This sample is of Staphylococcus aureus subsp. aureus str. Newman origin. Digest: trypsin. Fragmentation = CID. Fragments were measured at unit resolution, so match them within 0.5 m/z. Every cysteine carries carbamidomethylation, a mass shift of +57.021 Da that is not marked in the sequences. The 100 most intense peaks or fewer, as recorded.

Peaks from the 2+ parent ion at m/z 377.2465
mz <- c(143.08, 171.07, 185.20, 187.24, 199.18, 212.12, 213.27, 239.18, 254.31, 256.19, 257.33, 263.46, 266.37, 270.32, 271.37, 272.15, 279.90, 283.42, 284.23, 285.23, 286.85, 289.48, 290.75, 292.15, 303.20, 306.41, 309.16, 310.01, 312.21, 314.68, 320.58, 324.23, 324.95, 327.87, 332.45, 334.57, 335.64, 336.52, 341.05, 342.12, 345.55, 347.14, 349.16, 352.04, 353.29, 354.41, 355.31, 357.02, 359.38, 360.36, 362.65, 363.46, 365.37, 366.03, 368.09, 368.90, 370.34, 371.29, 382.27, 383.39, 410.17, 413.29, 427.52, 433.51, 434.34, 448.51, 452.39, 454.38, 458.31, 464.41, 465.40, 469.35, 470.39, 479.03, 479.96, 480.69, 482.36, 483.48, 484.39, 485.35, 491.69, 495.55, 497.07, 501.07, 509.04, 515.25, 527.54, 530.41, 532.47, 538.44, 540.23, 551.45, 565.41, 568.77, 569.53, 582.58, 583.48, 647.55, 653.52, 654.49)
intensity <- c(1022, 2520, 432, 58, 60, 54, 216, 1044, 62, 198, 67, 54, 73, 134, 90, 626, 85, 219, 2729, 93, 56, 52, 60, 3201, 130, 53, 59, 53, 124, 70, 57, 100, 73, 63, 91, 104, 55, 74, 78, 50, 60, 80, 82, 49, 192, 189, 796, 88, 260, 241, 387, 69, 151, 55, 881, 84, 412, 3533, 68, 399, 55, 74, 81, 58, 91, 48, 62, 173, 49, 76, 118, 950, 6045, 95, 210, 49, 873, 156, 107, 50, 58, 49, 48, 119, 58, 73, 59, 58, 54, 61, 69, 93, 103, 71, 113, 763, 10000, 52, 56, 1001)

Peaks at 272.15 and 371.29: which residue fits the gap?
The gap equals 99.14 and corresponds to valine (V), which has a residue mass of 99.07.

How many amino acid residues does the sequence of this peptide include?
Length: 7 residues.

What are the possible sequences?
VAIVVSR[Label:13C(6)15N(4)]
Chance of being right: 99%

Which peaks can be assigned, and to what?
- 143.08: a2
- 171.07: b2
- 185.20: y1
- 272.15: y2
- 283.42: y5-H2O++
- 284.23: b3
- 292.15: y5++
- 355.31: a4
- 368.09: parent-H2O++
- 371.29: y3
- 383.39: b4
- 470.39: y4
- 482.36: b5
- 483.48: b5 iso1
- 583.48: y5
- 654.49: y6

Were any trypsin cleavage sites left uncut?
The peptide contains none.

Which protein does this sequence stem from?
6,7-dimethyl-8-ribityllumazine synthase (ribH, A6QHU9), residues 14 to 20.

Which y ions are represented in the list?
y1, y2, y3, y4, y5 and y6.